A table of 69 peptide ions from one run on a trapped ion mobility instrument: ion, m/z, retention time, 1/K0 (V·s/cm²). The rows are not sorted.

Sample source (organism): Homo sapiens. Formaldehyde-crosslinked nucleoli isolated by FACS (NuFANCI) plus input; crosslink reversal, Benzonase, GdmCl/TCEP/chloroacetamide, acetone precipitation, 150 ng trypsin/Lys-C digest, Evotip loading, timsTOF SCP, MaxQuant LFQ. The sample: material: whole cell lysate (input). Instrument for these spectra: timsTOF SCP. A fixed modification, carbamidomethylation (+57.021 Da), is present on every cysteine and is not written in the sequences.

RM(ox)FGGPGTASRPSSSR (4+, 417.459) RT 11.8 min; 1/K0 = 0.757
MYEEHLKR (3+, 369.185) RT 12.1 min; 1/K0 = 0.686
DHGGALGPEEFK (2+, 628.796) RT 22.8 min; 1/K0 = 0.916
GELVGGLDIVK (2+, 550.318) RT 39.2 min; 1/K0 = 0.898
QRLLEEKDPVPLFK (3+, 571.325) RT 35.2 min; 1/K0 = 0.853
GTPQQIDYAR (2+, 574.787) RT 17.5 min; 1/K0 = 0.895
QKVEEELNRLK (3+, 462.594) RT 20.2 min; 1/K0 = 0.759
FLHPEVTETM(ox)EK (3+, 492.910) RT 21.9 min; 1/K0 = 0.779
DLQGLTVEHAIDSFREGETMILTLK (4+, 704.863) RT 61.9 min; 1/K0 = 0.909
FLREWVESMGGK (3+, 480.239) RT 37.7 min; 1/K0 = 0.788
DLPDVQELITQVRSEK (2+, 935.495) RT 50.0 min; 1/K0 = 1.182
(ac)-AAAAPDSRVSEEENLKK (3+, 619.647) RT 18.7 min; 1/K0 = 0.872
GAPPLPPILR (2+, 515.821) RT 42.3 min; 1/K0 = 0.816
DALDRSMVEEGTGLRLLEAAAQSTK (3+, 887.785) RT 49.5 min; 1/K0 = 1.151
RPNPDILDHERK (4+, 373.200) RT 14.6 min; 1/K0 = 0.662
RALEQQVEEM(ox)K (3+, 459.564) RT 19.9 min; 1/K0 = 0.752
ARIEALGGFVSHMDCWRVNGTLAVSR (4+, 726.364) RT 44.9 min; 1/K0 = 0.959
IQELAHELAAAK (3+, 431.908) RT 25.6 min; 1/K0 = 0.813
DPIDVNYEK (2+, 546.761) RT 22.8 min; 1/K0 = 0.852
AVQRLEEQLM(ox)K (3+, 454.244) RT 25.9 min; 1/K0 = 0.710
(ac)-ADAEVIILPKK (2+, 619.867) RT 38.3 min; 1/K0 = 0.944
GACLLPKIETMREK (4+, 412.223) RT 30.5 min; 1/K0 = 0.743
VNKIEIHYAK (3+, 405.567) RT 17.2 min; 1/K0 = 0.710
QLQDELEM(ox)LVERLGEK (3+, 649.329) RT 57.9 min; 1/K0 = 0.888
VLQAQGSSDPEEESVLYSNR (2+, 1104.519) RT 29.4 min; 1/K0 = 1.219
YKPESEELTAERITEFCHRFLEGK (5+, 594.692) RT 42.6 min; 1/K0 = 0.862
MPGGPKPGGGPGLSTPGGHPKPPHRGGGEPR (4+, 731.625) RT 15.5 min; 1/K0 = 0.952
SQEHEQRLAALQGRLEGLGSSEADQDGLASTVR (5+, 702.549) RT 37.0 min; 1/K0 = 0.993
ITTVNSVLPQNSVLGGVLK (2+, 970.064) RT 49.9 min; 1/K0 = 1.176
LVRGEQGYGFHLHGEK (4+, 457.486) RT 19.4 min; 1/K0 = 0.786
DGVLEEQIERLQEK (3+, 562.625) RT 39.6 min; 1/K0 = 0.839
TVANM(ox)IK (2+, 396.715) RT 19.4 min; 1/K0 = 0.731
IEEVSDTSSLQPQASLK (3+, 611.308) RT 29.7 min; 1/K0 = 0.893
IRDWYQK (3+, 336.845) RT 17.1 min; 1/K0 = 0.657
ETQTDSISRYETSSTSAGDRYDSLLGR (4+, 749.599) RT 32.7 min; 1/K0 = 0.931
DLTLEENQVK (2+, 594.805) RT 25.3 min; 1/K0 = 0.908
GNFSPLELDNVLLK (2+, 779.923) RT 54.0 min; 1/K0 = 1.058
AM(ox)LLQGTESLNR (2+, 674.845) RT 27.3 min; 1/K0 = 0.974
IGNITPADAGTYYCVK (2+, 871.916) RT 40.7 min; 1/K0 = 1.082
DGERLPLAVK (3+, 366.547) RT 27.2 min; 1/K0 = 0.701
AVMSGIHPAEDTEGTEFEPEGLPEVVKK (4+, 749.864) RT 39.0 min; 1/K0 = 0.956
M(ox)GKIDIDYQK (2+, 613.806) RT 18.6 min; 1/K0 = 0.920
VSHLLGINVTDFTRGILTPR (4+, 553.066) RT 53.0 min; 1/K0 = 0.843
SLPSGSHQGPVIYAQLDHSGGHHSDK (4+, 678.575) RT 22.6 min; 1/K0 = 0.918
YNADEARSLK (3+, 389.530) RT 13.7 min; 1/K0 = 0.732
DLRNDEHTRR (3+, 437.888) RT 10.6 min; 1/K0 = 0.711
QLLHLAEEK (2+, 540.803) RT 23.6 min; 1/K0 = 0.896
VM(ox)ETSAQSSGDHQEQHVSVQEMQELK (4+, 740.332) RT 24.1 min; 1/K0 = 0.923
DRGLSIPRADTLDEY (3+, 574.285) RT 36.5 min; 1/K0 = 0.790
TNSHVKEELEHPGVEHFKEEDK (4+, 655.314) RT 17.9 min; 1/K0 = 0.911
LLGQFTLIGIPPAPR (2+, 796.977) RT 54.6 min; 1/K0 = 1.072
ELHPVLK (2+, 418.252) RT 17.4 min; 1/K0 = 0.779
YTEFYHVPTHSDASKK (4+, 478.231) RT 18.8 min; 1/K0 = 0.785
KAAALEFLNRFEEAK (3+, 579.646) RT 40.7 min; 1/K0 = 0.877
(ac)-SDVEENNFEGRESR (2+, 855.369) RT 19.3 min; 1/K0 = 1.073
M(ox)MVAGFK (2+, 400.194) RT 21.2 min; 1/K0 = 0.732
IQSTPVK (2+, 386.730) RT 12.3 min; 1/K0 = 0.720
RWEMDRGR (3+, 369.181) RT 13.1 min; 1/K0 = 0.693
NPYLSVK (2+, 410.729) RT 21.3 min; 1/K0 = 0.785
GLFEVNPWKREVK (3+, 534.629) RT 35.4 min; 1/K0 = 0.808
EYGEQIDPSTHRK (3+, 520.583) RT 13.7 min; 1/K0 = 0.760
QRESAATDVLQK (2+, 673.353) RT 16.1 min; 1/K0 = 0.943
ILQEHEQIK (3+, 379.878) RT 14.5 min; 1/K0 = 0.705
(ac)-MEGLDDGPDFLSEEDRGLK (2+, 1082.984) RT 47.8 min; 1/K0 = 1.219
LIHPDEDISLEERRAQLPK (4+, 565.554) RT 29.8 min; 1/K0 = 0.822
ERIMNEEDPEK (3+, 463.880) RT 14.2 min; 1/K0 = 0.779
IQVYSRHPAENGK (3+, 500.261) RT 12.4 min; 1/K0 = 0.839
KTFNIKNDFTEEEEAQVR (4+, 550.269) RT 29.3 min; 1/K0 = 0.823
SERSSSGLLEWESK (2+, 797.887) RT 29.5 min; 1/K0 = 1.021